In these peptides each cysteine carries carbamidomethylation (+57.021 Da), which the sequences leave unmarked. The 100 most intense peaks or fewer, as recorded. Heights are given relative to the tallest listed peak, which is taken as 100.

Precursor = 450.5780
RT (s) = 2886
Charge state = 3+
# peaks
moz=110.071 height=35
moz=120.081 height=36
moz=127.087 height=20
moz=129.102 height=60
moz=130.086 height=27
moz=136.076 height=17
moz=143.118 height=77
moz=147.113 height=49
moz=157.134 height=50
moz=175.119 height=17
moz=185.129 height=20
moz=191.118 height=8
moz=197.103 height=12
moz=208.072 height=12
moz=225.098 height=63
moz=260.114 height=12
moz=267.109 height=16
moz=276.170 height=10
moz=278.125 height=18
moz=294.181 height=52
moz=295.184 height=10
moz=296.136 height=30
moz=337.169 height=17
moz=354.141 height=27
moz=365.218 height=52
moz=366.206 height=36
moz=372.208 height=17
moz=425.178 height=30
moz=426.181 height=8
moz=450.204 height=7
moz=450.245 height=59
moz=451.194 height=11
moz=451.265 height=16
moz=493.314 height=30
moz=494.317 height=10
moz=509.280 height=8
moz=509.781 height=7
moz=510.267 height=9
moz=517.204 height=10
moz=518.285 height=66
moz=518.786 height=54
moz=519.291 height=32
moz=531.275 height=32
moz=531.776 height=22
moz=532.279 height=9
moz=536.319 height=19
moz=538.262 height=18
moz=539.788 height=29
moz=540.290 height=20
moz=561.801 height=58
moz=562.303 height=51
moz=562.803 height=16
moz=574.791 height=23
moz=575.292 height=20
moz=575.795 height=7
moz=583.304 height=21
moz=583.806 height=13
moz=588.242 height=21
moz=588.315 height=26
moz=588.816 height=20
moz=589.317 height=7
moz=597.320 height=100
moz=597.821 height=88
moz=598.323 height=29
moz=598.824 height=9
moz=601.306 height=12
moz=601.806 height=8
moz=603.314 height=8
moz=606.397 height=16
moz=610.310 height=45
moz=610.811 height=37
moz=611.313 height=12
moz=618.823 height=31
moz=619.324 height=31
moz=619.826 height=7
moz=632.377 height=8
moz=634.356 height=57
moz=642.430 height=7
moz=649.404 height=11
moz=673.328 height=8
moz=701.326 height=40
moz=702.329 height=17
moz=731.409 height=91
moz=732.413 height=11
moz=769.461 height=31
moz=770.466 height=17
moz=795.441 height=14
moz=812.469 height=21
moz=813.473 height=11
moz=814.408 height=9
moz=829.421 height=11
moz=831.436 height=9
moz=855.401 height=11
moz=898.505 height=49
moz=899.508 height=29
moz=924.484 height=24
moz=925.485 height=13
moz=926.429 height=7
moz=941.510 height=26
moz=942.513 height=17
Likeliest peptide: LASHEYLK[+43.0058]AFK (confidence 90%)
Chemical formula: C63H96N16O17
Monoisotopic mass: 1348.7139 Da
Mass error: -1.3 ppm
Share of listed intensity explained: 47%
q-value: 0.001
Protein match: Lactadherin (MFGE8, Q08431)
Residues the ladder does not order: none
Fragment assignments: 110.071 (imm. H), 120.081 (imm. F), 129.102 (y1-H2O), 130.086 (y1-NH3), 136.076 (imm. Y), 147.113 (y1), 157.134 (a2), 185.129 (b2), 276.170 (y2-H2O), 278.125 (int. ASH-H2O), 294.181 (y2), 295.184 (y2 M+1), 296.136 (int. ASH), 354.141 (int. SHE), 365.218 (y3), 425.178 (int. ASHE), 426.181 (int. ASHE M+1), 510.267 (a5), 517.204 (int. SHEY), 519.291 (int. YLK[+43.0058]A), 531.275 (y8-NH3²⁺), 531.776 (y8-NH3²⁺ M+1), 532.279 (y8-NH3²⁺ M+2), 536.319 (y4), 538.262 (b5), 539.788 (y8²⁺), 540.290 (y8²⁺ M+1), 574.791 (y9-NH3²⁺), 575.292 (y9-NH3²⁺ M+1), 575.795 (y9-NH3²⁺ M+2), 583.304 (y9²⁺), 583.806 (y9²⁺ M+1), 610.310 (y10-NH3²⁺), 610.811 (y10-NH3²⁺ M+1), 611.313 (y10-NH3²⁺ M+2), 618.823 (y10²⁺), 619.324 (y10²⁺ M+1), 619.826 (y10²⁺ M+2), 632.377 (y5-NH3), 649.404 (y5), 673.328 (a6), 701.326 (b6), 702.329 (b6 M+1), 795.441 (y6-NH3), 812.469 (y6), 813.473 (y6 M+1), 814.408 (b7), 924.484 (y7-NH3), 925.485 (y7-NH3 M+1), 941.510 (y7), 942.513 (y7 M+1)

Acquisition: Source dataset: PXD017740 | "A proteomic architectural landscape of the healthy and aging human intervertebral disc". The biological source of the sample is Homo sapiens. Sample details: material: intervertebral disc; extract: 4M guanidine hydrochloride extract, tryptic peptides; fraction: high pH reversed-phase fraction 2. The protein sample was treated with trypsin for digestion. Tandem mass spectra were obtained on Orbitrap Fusion Lumos by means of HCD fragmentation.